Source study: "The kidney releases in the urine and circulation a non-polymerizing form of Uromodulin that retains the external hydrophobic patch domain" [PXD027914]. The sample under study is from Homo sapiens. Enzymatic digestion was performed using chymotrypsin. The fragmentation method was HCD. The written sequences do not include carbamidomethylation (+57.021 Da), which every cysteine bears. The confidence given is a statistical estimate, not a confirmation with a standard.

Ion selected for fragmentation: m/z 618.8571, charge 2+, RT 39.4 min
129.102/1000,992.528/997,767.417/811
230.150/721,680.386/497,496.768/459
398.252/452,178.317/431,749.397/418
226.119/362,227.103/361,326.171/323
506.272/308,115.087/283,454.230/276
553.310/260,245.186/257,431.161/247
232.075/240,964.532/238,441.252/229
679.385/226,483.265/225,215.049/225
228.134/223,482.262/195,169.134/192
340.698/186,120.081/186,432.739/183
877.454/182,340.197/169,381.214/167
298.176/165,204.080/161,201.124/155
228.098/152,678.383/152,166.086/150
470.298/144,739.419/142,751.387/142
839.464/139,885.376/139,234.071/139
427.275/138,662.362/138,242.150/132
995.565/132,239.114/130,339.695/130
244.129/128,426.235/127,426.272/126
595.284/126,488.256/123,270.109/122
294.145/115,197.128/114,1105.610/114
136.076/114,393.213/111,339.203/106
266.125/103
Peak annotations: b2 at 242.150, y2 at 245.186, int(PQL) at 339.203, b6(2+) at 340.698, b3 at 398.252, int(SPQL) at 426.235, b8(2+) at 432.739, y4 at 470.298, b9-NH3(2+) at 488.256, b9(2+) at 496.768, b10(2+) at 553.310, int(PGQSPQ) at 595.284, b6 at 680.386, a7 at 739.419, b7 at 767.417, y8 at 839.464, a9 at 964.532, b9 at 992.528, y9 at 995.565, b10 at 1105.610
Suggested sequence: LQRPGQSPQLL
Probability: 0.99
Modified residues: none
Formula: C54H93N17O16
Calculated monoisotopic mass: 1235.6986 Da
Precursor mass error: +0.8 ppm
Explained intensity: 36%
Measured neutral mass: 1235.700 Da
Residues whose order the peaks leave open: L1-Q2, P4-Q6